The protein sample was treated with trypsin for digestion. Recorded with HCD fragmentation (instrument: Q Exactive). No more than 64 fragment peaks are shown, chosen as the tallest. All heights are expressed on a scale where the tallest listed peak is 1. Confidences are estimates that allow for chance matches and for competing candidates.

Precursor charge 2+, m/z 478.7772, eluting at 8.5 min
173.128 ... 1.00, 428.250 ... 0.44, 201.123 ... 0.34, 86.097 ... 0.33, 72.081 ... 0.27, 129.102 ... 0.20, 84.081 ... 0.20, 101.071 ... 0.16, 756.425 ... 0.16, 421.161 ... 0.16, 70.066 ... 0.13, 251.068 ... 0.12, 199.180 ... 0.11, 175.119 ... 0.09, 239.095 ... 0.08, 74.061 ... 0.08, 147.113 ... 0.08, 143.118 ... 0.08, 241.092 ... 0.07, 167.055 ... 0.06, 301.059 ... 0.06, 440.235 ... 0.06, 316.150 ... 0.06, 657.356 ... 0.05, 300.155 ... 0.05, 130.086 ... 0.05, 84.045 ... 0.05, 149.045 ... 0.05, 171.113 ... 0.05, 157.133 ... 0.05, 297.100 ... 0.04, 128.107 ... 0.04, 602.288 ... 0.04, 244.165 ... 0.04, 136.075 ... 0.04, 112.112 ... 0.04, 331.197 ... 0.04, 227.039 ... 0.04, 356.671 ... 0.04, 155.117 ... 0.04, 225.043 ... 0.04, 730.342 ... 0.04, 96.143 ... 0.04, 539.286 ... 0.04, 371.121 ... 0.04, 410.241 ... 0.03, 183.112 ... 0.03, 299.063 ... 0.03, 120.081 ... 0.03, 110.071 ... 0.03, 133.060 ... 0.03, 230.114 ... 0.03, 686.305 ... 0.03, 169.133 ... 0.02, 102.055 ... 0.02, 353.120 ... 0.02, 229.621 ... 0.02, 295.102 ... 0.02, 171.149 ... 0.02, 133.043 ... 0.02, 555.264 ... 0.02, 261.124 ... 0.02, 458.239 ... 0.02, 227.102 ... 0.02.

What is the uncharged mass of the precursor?
M = (m/z − 1.00728) × 2 = 955.540 Da.

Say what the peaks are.
147.11 [y1] | 331.20 [y3] | 428.25 [y4] | 657.36 [y6] | 756.43 [y7] | 201.12 [b2] | 129.10 [y1-H2O] | 130.09 [y1-NH3] | 410.24 [y4-H2O] | 539.29 [y5-NH3] | 183.11 [b2-H2O] | 74.06 [a1] | 173.13 [a2] | 230.11 [TQ internal] | 70.07 [P immonium] | 72.08 [V immonium] | 84.05 [Q-NH3 immonium] | 84.08 [K-NH3 immonium] | 101.07 [Q immonium]

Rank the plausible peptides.
TVVTQPPSK - 98%